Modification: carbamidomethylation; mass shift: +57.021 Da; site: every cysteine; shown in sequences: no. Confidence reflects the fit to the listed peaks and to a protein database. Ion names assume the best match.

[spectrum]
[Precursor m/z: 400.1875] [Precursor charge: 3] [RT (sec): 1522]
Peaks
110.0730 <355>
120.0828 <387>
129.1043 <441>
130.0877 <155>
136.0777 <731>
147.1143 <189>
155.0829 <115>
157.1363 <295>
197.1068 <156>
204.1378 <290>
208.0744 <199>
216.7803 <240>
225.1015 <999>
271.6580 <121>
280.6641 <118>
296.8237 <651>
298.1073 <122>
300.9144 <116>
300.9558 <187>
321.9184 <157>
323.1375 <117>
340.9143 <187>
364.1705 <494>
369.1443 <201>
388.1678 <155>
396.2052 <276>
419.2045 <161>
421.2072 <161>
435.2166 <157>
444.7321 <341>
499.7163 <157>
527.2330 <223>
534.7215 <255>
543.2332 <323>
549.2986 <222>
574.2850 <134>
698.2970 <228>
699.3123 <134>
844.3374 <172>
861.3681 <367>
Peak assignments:
110.0730	immonium H
129.1043	y1-H2O+
130.0877	y1-NH3+
136.0777	immonium Y
147.1143	y1+
204.1378	y2+
364.1705	y3+
388.1678	int. SHY
499.7163	y8++
527.2330	y4+
534.7215	y9-NH3++
543.2332	y9++
698.2970	y6+
844.3374	y7-NH3+
861.3681	y7+
Peptide: LSHYGNYCGK [almost certain]
Mods: only the fixed ones | Chemical formula: C52H75N15O16S | Intensity explained: 43% | Bond coverage: 8 of 9 | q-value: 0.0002 | Protein match: Phospholipase A2-like central domain-containing protein (BTBSAS_310003, A0A2X0RXP2) | Protein's organism: Brochothrix thermosphacta | Measured neutral mass: 1197.541 Da | Order not fixed by the main ion series: G5-N6

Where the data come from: Recorded for this sample: material: bacterial cells; medium: meat simulation medium; time: exponential growth phase. Proteins were subjected to digestion with trypsin. Instrument: Q Exactive HF-X; fragmentation: HCD.